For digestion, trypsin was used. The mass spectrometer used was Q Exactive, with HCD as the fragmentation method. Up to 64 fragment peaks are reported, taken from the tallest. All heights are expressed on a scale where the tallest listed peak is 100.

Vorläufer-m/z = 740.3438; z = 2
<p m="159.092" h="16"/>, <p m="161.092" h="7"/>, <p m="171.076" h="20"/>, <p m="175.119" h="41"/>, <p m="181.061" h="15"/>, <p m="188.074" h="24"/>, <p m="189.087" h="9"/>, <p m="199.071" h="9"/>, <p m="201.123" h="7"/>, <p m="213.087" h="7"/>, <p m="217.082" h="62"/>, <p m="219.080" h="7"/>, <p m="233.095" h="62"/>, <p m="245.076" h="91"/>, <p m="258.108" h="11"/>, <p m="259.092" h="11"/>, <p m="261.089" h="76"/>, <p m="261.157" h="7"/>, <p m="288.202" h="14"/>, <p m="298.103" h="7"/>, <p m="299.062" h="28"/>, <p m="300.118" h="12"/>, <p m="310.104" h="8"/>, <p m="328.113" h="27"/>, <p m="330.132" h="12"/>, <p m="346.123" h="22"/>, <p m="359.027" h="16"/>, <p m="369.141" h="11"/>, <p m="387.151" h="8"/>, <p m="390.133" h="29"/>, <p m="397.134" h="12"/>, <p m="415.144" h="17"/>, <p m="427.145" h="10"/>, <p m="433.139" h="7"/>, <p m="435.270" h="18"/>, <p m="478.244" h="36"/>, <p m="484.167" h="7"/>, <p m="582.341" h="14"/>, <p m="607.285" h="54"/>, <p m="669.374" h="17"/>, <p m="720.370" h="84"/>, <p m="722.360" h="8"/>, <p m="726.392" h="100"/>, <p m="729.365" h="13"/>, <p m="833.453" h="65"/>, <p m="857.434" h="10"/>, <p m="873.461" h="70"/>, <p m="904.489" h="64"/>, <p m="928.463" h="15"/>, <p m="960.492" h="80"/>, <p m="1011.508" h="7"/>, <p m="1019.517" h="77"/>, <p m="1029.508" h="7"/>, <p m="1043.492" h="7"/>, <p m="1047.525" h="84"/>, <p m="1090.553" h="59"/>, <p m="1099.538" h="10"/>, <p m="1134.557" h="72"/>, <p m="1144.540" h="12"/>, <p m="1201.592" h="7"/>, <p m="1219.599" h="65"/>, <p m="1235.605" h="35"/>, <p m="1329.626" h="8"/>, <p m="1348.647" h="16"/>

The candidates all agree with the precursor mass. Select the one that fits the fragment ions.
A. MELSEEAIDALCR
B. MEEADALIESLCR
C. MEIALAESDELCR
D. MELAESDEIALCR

Select B (MEEADALIESLCR). Count the b and y ions that match: 4 for A, 12 for B, 4 for C and 4 for D.

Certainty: confident
Peak assignments: 175.119 is y1+, 233.095 is a2+, 258.108 is ADA internal, 261.089 is b2+, 330.132 is EEA internal, 387.151 is EADA internal, 390.133 is b3+, 478.244 is y4+, 607.285 is y5+, 720.370 is y6+, 833.453 is y7+, 904.489 is y8+, 1019.517 is y9+, 1090.553 is y10+, 1201.592 is y11-H2O+, 1219.599 is y11+, 1348.647 is y12+
Probable co-eluting peptide: DETSSSFGSFFLR (2+, m/z 740.34): 245.076 is b2+, 288.202 is y2+, 346.123 is b3+, 435.270 is y3+, 582.341 is y4+, 669.374 is y5+, 726.392 is y6+, 873.461 is y7+, 960.492 is y8+, 1047.525 is y9+, 1134.557 is y10+, 1235.605 is y11+